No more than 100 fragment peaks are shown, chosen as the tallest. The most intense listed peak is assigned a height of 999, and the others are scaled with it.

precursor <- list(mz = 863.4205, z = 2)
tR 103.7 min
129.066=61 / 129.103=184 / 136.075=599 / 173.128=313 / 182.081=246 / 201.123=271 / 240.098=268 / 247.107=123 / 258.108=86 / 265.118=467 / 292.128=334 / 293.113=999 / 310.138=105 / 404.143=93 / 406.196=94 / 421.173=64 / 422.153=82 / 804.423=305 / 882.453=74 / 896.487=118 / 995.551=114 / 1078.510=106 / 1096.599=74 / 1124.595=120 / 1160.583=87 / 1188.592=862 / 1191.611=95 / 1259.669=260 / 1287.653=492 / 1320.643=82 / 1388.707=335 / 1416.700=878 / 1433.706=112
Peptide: YELELRPTGEVEQY
Confidence: confident
Close rivals: none
PTMs: none; Precursor error: +0.4 ppm; Bond coverage: 9 of 13; Specificity: one end was not made by the enzyme
Annotated peaks:
mz,ion
136.08,immonium Y
182.08,y1
240.10,EQ-H2O internal
258.11,EQ internal
265.12,a2
292.13,y2-H2O
293.11,b2
310.14,y2
406.20,b3
421.17,y3-H2O
422.15,y3-NH3
804.42,b6
1078.51,y9
1188.59,b10
1191.61,y10
1287.65,b11
1320.64,y11
1388.71,a12
1416.70,b12
1433.71,y12

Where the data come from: The proteins had been digested by trypsin. Acquisition instrument: Q Exactive Plus.